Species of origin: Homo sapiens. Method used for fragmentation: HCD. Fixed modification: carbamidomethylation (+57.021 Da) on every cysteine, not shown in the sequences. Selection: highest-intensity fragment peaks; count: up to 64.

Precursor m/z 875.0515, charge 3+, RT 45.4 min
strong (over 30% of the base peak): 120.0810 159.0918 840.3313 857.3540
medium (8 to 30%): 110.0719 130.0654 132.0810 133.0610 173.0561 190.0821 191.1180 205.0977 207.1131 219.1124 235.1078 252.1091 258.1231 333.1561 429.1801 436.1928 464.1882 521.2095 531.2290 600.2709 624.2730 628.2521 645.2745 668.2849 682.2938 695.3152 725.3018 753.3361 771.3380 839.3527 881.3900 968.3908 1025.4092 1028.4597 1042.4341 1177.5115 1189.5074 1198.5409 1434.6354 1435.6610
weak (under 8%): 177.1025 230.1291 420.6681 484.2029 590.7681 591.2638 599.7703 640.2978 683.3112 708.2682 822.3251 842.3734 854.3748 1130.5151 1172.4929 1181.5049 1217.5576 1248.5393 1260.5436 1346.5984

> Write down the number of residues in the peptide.
It contains 24 residues.

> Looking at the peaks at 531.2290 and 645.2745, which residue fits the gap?
The gap comes to 114.0455. The residue that fits is asparagine (N), residue mass 114.0429.

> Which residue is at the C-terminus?
The residue is asparagine (N).

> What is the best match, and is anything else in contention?
1. WATGEHQAFTSFAFGQPDNHGFGN, probability 99%

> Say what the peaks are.
immonium H at 110.07, immonium F at 120.08, y1 at 133.06, immonium W at 159.09, y2-NH3 at 173.06, internal FG-CO at 177.10, y2 at 190.08, internal AF-CO at 191.12, internal FG at 205.10, internal SF-CO at 207.11, internal AF at 219.11, a2 at 230.13, internal SF at 235.11, internal NH at 252.11, b2 at 258.12, internal FGQ at 333.16, y8-NH3^2 at 420.67, y8^2 at 429.18, internal PDNH at 464.19, y9-H2O^2 at 484.20, internal PDNHG at 521.21, y5 at 531.23, b11-H2O^2 at 599.77, y6-NH3 at 628.25, y6 at 645.27, b6 at 682.29, y8-NH3 at 840.33, y8 at 857.35, b8 at 881.39, y9-NH3 at 968.39, y10-NH3 at 1025.41, b9 at 1028.46, y10 at 1042.43, y11 at 1189.51, y12 at 1260.54, b13 at 1434.64

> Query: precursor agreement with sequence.
The m/z should be 875.0510 in theory, so the error is +0.5 ppm.

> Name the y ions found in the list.
y1, y2, y5, y6, y8, y10, y11 and y12.